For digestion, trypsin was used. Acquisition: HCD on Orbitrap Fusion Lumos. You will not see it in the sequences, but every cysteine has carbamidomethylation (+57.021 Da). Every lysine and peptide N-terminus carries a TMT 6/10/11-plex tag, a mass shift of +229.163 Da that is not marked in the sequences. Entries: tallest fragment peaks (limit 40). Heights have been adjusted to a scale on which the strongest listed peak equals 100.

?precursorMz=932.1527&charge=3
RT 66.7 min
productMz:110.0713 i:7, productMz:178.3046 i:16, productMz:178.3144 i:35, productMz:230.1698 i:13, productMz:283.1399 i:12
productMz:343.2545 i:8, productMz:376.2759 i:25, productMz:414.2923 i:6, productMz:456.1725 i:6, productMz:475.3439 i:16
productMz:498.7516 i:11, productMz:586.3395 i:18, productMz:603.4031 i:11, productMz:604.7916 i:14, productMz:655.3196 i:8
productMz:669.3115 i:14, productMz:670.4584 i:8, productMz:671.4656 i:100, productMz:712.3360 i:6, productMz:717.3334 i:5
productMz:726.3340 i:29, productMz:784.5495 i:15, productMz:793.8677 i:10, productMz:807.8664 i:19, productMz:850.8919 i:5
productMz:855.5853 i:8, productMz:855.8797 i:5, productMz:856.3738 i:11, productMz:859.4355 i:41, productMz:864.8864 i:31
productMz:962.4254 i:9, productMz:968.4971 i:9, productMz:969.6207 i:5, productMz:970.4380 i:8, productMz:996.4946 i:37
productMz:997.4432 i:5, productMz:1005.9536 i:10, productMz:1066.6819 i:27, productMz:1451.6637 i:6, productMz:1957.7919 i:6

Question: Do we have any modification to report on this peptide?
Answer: Negative.

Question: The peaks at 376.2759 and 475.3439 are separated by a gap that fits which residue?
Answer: The gap equals 99.0680 and corresponds to valine (V), which has a residue mass of 99.0684.

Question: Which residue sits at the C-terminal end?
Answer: K (lysine).

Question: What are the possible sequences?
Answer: IAGDTGDHPDENYNPNALPVVK
Match probability: 99%

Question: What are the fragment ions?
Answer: y4 671.4656 | b7 859.4355 | b8 996.4946 | b14++ 864.8864 | b12++ 726.3340 | y8 1066.6819 | y1 376.2759 | b13++ 807.8664 | b4 586.3395 | y2 475.3439 | y5 784.5495 | b11++ 669.3115 | b10++ 604.7916 | tag ion 230.1698 | int. PNA 283.1399 | b8++ 498.7516 | b14-NH3++ 856.3738 | b17++ 1005.9536 | a8 968.4971 | y6 855.5853 | b16++ 970.4380 | b1 343.2545 | H immonium 110.0713 | int. PDEN 456.1725 | b12 1451.6637 | b2 414.2923 | b17-NH3++ 997.4432 | b14-H2O++ 855.8797 | b12-H2O++ 717.3334 | y7 969.6207

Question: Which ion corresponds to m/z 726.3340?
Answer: m/z: 726.3340 | Ion: b12++ | Description: the first 12 residues (IAGDTGDHPDEN), charge 2+

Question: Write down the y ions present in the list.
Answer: y1, y2, y4, y5, y6, y7 and y8.

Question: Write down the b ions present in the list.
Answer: b1, b2, b4, b7, b8, b10, b11, b12, b13, b14, b16 and b17.

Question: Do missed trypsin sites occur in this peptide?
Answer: Missed sites: 0.